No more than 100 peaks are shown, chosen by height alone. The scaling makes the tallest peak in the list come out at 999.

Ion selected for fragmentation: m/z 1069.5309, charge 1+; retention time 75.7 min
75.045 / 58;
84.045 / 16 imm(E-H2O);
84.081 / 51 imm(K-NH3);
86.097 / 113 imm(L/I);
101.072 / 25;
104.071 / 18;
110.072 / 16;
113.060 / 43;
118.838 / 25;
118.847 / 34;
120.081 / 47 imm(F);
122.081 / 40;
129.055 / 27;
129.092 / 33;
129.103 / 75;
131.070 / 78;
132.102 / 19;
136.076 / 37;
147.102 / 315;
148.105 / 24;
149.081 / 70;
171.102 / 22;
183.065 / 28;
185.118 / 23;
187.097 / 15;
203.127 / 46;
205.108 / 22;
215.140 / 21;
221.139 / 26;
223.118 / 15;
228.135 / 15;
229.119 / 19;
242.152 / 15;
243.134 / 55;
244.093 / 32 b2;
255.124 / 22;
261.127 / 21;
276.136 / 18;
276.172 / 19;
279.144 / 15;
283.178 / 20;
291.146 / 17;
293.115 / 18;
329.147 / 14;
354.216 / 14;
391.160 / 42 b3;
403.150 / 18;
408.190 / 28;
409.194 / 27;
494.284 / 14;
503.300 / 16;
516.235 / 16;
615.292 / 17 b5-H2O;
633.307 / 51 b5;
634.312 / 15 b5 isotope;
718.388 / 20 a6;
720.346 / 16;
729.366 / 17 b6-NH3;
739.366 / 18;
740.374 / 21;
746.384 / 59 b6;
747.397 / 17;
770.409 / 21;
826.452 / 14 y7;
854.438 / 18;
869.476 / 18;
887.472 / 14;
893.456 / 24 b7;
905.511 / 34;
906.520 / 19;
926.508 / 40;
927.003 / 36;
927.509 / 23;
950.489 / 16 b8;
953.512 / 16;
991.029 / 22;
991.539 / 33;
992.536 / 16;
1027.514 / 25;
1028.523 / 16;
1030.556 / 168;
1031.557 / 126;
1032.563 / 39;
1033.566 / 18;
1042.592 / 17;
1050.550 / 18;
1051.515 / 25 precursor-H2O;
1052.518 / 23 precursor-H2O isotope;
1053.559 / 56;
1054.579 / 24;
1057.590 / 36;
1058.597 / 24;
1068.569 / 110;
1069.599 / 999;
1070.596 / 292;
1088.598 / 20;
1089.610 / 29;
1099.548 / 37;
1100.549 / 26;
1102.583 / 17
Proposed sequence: NEFKNIFGT (0.99)
Elemental formula: C49H72N12O15
Cleavages seen: 6 of 8
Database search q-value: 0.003

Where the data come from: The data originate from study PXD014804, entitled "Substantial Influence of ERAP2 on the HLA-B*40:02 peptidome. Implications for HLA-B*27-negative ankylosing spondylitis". Sample source (organism): Homo sapiens. Recorded for this sample: strain: HMy2.C1R transfected with HLA-B*40:02; material: B lymphoblastoid cells; extract: HLA class I-bound peptides (W6/32 immunoaffinity, acid elution). These peptides were analyzed without prior protease digestion. Fragment spectra were generated by HCD and measured on Q Exactive.